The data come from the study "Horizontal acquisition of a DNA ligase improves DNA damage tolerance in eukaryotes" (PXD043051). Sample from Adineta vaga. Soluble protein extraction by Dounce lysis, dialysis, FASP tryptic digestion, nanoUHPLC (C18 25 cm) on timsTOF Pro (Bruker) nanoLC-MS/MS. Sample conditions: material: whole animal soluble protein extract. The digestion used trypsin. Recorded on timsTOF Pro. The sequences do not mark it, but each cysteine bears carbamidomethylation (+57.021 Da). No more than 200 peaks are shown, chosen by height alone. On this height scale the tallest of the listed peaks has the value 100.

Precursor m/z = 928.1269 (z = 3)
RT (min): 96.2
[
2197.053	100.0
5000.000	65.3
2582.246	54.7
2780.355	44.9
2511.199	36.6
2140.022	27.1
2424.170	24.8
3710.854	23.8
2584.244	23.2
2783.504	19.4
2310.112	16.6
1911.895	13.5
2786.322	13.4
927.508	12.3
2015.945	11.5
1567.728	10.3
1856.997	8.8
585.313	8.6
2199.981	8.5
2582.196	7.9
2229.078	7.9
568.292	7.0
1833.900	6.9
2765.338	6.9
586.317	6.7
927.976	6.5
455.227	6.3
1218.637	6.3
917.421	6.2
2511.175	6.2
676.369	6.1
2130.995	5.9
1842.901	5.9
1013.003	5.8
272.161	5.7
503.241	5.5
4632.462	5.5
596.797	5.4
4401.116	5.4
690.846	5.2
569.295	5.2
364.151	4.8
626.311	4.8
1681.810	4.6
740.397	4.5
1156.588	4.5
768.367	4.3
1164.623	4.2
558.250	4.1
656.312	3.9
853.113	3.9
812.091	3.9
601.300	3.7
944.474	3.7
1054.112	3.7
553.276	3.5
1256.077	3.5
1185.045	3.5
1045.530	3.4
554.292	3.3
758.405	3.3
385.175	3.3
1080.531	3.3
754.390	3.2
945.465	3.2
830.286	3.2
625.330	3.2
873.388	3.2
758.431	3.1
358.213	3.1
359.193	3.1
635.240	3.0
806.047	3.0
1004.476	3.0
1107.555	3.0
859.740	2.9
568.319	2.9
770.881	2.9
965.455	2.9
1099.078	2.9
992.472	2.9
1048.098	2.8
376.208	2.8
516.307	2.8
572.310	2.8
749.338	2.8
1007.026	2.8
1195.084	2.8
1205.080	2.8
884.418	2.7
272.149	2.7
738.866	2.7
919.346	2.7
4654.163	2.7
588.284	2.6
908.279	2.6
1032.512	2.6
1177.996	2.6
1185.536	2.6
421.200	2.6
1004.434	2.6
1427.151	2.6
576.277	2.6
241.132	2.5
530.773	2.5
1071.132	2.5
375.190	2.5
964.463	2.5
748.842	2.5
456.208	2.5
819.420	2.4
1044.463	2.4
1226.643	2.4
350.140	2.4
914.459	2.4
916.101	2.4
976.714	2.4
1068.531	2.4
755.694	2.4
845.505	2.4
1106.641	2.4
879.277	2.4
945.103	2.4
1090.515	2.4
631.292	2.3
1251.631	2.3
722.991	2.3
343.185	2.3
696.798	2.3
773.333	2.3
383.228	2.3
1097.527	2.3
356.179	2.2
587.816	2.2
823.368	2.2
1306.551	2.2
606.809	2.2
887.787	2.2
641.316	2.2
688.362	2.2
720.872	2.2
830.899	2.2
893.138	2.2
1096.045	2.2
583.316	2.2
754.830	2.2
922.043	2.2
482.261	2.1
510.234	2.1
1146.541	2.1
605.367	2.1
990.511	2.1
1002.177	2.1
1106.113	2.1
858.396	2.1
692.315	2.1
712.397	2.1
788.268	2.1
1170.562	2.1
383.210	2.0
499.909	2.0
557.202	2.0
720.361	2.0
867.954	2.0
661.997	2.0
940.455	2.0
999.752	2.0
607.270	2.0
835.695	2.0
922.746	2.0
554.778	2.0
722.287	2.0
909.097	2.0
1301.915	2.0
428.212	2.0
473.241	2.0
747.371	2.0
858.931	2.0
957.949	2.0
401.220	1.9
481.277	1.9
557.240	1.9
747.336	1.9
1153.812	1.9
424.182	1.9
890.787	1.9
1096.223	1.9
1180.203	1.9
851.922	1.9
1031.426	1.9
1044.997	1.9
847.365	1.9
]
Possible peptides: {"SIASNIGDLSSLLEYTNYFDEFKR": 0.90}
Modifications: none
Theoretical neutral mass: 2781.3497 Da
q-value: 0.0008
Neutral mass: 2781.359 Da
Order not shown by the fragments: S1-I2, L12-N17, Y18-R24
Identified fragments:
272.161 → b3
359.193 → b4
455.227 → b5-H2O
456.208 → b5-NH3
473.241 → b5
625.330 → b7-H2O
626.311 → b7-NH3
747.336 → y11-H2O++
1004.476 → y7
1013.003 → y16++
1045.530 → b11
1090.515 → y18-NH3++
1911.895 → y15
2140.022 → y17
2197.053 → y18
2310.112 → y19
2424.170 → y20
2511.199 → y21
2582.246 → y22